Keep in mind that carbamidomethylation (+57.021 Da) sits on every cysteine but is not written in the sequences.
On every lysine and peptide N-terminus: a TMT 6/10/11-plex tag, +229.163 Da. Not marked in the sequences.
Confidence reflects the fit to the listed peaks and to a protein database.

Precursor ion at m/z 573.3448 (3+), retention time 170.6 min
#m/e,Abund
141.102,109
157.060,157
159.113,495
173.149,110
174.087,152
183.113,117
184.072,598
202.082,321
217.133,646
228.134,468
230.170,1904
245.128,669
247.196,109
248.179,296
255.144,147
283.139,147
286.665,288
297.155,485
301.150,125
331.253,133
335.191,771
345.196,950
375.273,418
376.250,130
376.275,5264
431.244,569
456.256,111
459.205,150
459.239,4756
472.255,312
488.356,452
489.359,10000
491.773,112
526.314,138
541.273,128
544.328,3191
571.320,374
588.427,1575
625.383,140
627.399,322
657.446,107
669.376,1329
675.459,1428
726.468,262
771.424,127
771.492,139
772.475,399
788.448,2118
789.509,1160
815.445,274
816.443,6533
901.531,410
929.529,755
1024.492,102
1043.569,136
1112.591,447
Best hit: DNLPFLNSVLK (99%)
Modified residues: only the fixed ones | Share of listed intensity explained: 88% | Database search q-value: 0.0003 | Protein's organism: Homo sapiens
Fragment annotation: 174.087 is internal NS-CO, 184.072 is internal NS-H2O, 202.082 is internal NS, 217.133 is internal PF-CO, 228.134 is internal NL, 230.170 is intact tag, 245.128 is internal PF, 283.139 is internal NSV-H2O, 301.150 is internal NSV, 345.196 is b1+, 376.275 is y1+, 431.244 is a2+, 459.239 is b2+, 472.255 is internal NLPF, 489.359 is y2+, 544.328 is a3+, 588.427 is y3+, 657.446 is y4-H2O+, 669.376 is b4+, 675.459 is y4+, 771.492 is y5-H2O+, 772.475 is y5-NH3+, 788.448 is a5+, 789.509 is y5+, 816.443 is b5+, 901.531 is a6+, 929.529 is b6+, 1043.569 is b7+, 1112.591 is b8-H2O+

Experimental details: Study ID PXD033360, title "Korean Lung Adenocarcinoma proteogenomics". Taxon: Homo sapiens. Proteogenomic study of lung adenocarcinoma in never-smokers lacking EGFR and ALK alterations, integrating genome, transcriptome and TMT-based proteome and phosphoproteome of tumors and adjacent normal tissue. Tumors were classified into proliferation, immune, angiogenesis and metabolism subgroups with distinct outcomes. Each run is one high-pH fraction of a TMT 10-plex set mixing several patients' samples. The digestion used trypsin. Acquired on Q Exactive with HCD.